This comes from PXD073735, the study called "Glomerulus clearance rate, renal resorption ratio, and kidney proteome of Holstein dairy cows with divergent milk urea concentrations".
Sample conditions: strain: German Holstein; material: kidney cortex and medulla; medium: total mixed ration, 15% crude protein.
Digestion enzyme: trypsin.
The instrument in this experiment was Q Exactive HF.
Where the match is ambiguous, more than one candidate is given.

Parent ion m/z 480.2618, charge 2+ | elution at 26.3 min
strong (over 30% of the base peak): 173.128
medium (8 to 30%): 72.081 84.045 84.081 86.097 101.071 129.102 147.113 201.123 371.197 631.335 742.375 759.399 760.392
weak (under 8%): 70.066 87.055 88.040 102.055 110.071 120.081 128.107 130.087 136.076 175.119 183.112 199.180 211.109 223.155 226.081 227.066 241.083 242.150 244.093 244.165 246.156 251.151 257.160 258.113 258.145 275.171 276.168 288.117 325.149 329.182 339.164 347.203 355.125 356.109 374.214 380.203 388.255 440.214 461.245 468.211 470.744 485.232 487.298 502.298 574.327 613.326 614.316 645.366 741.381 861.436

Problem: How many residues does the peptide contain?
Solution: Length: 8 residues.

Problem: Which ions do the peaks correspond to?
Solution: 173.128 a2, 86.097 immonium L/I, 201.123 b2, 101.071 immonium Q, 759.399 y6, 147.113 y1, 742.375 y6-NH3, 129.102 y1-H2O, 371.197 y6-H2O²⁺, 631.335 y5, 84.045 immonium E-H2O, 84.081 immonium K-NH3, 258.145 y2-NH3, 183.112 b2-H2O, 275.171 y2, 130.087 y1-NH3, 502.298 y4, 242.150 internal LQ, 102.055 immonium E, 388.255 y3, 87.055 immonium N, 244.093 internal EN, 440.214 b4-H2O, 380.203 y6²⁺, 485.232 internal LQEN, 613.326 y5-H2O, 226.081 internal EN-H2O, 257.160 y2-H2O, 329.182 b3, 614.316 y5-NH3

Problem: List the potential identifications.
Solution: SLQENLQK
Posterior probability: 0.99
Likely also present: VTDALNATR (2+, m/z 480.76): 175.119 y1, 276.168 y2, 347.203 y3, 461.245 y4, 574.327 y5, 645.366 y6, 760.392 y7